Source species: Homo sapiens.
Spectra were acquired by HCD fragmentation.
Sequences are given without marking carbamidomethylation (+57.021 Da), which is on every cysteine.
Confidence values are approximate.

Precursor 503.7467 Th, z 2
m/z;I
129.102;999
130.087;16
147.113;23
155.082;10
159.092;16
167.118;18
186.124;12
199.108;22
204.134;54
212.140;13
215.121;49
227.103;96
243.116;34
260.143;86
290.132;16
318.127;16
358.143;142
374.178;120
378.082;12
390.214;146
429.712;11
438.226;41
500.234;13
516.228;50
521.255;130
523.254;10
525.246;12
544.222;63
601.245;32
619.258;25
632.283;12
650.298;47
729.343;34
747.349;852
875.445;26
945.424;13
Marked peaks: 147.113 [y1 +K] | 204.134 [y2 +G] | 390.214 [y3 +W] | 521.255 [y4 +M] | 650.298 [y5 +E] | 747.349 [y6 +P] | 374.178 [y6(2+)] | 875.445 [y7 +K] | 438.226 [y7(2+)] | 260.143 [b2 +MK] | 129.102 [y1-H2O] | 130.087 [y1-NH3] | 186.124 [y2-H2O] | 632.283 [y5-H2O] | 729.343 [y6-H2O] | 429.712 [y7-NH3(2+)] | 243.116 [b2-NH3] | 199.108 [internal-PE-CO] | 227.103 [internal-PE] | 290.132 [internal-MW-CO] | 318.127 [internal-MW] | 358.143 [internal-PEM] | 544.222 [internal-PEMW] | 601.245 [internal-PEMWG] | 159.092 [imm. W]
Proposed sequence: MKPEMWGK
Confidence: near certain
Modifications: none
Molecular formula: C45H71N11O11S2
Mass error: +1.2 ppm
Explained intensity: 93%
Backbone bonds with an ion: 7 of 7
Stretches of unproven order: none